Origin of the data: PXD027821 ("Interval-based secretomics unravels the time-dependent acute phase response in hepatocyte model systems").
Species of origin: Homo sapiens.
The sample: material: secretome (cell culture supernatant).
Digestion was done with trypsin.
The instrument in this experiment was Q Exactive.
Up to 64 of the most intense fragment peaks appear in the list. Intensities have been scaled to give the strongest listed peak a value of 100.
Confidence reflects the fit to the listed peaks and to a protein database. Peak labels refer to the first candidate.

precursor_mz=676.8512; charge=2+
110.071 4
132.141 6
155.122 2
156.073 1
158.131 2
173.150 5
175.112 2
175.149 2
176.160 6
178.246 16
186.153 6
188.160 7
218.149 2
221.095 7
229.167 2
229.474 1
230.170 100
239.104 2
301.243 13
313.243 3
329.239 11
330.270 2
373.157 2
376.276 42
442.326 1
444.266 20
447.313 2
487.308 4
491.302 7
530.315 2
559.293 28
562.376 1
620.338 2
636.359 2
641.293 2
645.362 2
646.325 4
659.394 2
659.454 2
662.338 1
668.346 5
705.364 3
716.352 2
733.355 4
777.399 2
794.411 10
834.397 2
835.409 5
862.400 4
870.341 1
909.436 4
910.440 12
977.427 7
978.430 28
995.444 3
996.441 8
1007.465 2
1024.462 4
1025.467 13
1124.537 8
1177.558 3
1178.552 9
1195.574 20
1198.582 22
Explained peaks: 230.170 = intact tag, 376.276 = y1, 559.293 = b3, 444.266 = b2, 301.243 = a1, 329.239 = b1, 794.411 = y5, 977.427 = b7, 491.302 = y2, 909.436 = y6, 733.355 = b5, 862.400 = b6, 1024.462 = y7, 646.325 = b4, 705.364 = a5
What it could be: {"[TMT6plex]-VDDSSEDK[TMT6plex]": "confident"}
Mods: a TMT 6/10/11-plex tag on the N-terminus and a TMT 6/10/11-plex tag on K8
Precursor error: +0.4 ppm
Matched intensity: 51%
Cleavages seen: 7 of 7
Protein: Alanine--tRNA ligase, cytoplasmic (AARS1, P49588)
Position in protein: 551-558
Observed mass: 1351.688 Da
Order not shown by the fragments: none